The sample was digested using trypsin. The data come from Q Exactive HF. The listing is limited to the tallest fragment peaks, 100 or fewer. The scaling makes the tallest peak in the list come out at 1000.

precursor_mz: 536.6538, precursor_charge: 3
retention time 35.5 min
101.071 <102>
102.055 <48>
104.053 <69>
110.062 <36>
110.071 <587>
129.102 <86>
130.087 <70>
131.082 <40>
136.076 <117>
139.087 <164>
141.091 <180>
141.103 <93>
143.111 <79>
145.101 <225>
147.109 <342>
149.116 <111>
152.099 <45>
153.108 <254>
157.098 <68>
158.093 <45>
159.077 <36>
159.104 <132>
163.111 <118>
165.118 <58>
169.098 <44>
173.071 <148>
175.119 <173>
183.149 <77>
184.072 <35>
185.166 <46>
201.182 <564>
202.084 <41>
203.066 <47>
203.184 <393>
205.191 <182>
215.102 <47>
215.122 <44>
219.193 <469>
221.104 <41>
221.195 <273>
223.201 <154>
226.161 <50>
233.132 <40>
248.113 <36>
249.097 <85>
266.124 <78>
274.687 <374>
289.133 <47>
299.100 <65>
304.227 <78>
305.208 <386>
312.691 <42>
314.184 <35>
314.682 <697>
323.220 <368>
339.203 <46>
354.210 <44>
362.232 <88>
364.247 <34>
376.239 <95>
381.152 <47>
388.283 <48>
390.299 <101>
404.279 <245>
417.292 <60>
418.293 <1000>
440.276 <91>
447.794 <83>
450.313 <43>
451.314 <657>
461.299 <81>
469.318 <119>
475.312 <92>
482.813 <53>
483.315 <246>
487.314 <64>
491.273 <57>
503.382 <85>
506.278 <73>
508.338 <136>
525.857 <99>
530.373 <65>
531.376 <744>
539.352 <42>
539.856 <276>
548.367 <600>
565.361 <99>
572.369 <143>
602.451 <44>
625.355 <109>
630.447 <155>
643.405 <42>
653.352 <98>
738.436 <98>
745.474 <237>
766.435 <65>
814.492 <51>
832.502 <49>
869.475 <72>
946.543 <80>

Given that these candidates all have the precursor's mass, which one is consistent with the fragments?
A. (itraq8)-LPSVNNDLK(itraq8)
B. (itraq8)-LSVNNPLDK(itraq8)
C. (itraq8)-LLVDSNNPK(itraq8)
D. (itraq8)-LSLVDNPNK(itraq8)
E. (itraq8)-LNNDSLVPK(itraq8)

C = (itraq8)-LLVDSNNPK(itraq8). The b and y ions that match come to 3 for A, 3 for B, 10 for C, 6 for D and 5 for E.

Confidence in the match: 99%
Marked peaks: b1 418.293, b2 531.376, y1 451.314, y2 548.367, cleaved tag 305.208, y2++ 274.687, b4 745.474, b3 630.447, a1 390.299, a2 503.382, b6 946.543, b5-H2O 814.492, y1++ 226.161, b5 832.502, a3 602.451